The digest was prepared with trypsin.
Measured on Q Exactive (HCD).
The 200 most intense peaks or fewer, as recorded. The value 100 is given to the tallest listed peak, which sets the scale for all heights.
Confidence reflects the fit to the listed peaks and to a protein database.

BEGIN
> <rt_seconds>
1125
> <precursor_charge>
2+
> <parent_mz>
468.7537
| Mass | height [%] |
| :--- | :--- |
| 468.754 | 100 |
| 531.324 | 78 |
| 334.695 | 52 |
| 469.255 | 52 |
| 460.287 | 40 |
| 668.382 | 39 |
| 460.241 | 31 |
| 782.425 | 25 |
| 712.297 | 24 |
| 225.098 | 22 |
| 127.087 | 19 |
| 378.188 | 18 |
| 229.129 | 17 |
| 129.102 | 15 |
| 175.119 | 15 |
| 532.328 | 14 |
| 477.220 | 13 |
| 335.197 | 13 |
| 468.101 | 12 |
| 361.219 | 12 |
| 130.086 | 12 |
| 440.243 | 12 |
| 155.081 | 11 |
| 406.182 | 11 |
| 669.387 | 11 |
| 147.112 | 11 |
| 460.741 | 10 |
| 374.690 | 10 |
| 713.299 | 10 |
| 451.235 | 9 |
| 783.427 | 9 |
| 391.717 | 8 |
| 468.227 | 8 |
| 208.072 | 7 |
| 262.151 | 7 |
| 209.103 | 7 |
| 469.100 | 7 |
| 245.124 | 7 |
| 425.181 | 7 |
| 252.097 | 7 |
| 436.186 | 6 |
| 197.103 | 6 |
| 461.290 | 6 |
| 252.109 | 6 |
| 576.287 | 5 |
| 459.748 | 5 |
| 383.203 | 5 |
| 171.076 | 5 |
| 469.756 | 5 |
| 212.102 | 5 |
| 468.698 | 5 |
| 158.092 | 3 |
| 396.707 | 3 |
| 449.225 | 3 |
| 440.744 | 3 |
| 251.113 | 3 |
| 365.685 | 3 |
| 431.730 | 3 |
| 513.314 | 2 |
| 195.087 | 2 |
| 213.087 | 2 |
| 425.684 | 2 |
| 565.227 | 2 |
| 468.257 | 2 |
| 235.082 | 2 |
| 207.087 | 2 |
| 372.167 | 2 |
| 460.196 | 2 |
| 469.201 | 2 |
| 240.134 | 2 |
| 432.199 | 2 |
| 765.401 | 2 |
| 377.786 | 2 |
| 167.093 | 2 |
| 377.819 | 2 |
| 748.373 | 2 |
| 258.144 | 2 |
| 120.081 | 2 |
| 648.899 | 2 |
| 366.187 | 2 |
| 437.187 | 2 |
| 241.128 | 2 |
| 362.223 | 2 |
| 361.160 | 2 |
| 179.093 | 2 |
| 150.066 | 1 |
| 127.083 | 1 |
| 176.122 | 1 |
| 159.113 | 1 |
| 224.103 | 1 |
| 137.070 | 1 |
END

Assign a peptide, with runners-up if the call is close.
GPNHAVVSR
Assignment confidence: near certain, 99%
Not ruled out: nothing close

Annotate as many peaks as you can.
127.087: a2; 137.070: b2-H2O; 155.081: b2; 158.092: y1-NH3; 175.119: y1; 176.122: y1 isotope; 209.103: internal HA; 212.102: internal PN; 241.128: a3; 245.124: y2-NH3; 251.113: b3-H2O; 252.097: b3-NH3; 252.109: internal NH; 262.151: y2; 334.695: y6++; 335.197: y6++ isotope; 361.219: y3; 362.223: y3 isotope; 378.188: a4; 383.203: y7-NH3++; 391.717: y7++; 406.182: b4; 431.730: y8-NH3++; 440.243: y8++; 440.744: y8++ isotope; 449.225: a5; 459.748: precursor-H2O++; 460.196: b5-NH3; 460.241: precursor-NH3++; 460.287: y4; 460.741: precursor-NH3++ isotope; 461.290: y4 isotope; 468.754: precursor++; 469.255: precursor++ isotope; 469.756: precursor++ 2nd isotope; 477.220: b5; 513.314: y5-H2O; 531.324: y5; 532.328: y5 isotope; 576.287: b6; 668.382: y6; 669.387: y6 isotope; 765.401: y7-NH3; 782.425: y7; 783.427: y7 isotope